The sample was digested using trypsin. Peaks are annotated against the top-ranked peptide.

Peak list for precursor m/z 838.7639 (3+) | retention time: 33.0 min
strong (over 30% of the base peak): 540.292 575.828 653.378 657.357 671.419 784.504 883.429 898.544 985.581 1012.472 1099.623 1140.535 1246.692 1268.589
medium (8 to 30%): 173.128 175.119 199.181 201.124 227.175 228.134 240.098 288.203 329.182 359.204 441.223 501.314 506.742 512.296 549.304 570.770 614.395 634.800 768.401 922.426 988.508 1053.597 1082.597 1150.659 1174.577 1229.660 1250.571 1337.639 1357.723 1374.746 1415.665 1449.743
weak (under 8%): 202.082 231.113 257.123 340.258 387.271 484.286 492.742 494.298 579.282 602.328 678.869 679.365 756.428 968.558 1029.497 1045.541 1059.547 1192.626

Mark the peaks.
y1 175.119, y2 288.203, y3 387.271, y4 501.314, y5 614.395, y6 671.419, y7 784.504, y8 898.544, y9 985.581, y10 1099.623, y11 1246.692, y12 1374.746, b4 441.223, b5 540.292, b6 653.378, b7 768.401, b8 883.429, b9 1012.472, b9 2+ 506.742, b10 1140.535, b10 2+ 570.770, b11 1268.589, b11 2+ 634.800, b12 1415.665, b16 2+ 922.426, y4-NH3 484.286, y9-NH3 968.558, y10-NH3 1082.597, y11-NH3 1229.660, y12-NH3 1357.723, y12-H2O 2+ 678.869, y12-NH3 2+ 679.365, b11-H2O 1250.571, a5 512.296, int NS 202.082, int NL 228.134, int QQ 257.123

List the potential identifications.
GFVHVIDDEQQFNSNLGLNVIR
Confidence: near certain, 99%

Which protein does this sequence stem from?
Uncharacterized protein F14G9.10 (F14G9.10, Q9C7K4), residues 743 to 764; it is shared, with other genes numbering 4.

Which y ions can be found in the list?
y1, y2, y3, y4, y5, y6, y7, y8, y9, y10, y11 and y12.

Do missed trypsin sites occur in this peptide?
No.

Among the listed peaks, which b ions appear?
b4, b5, b6, b7, b8, b9, b10, b11, b12 and b16.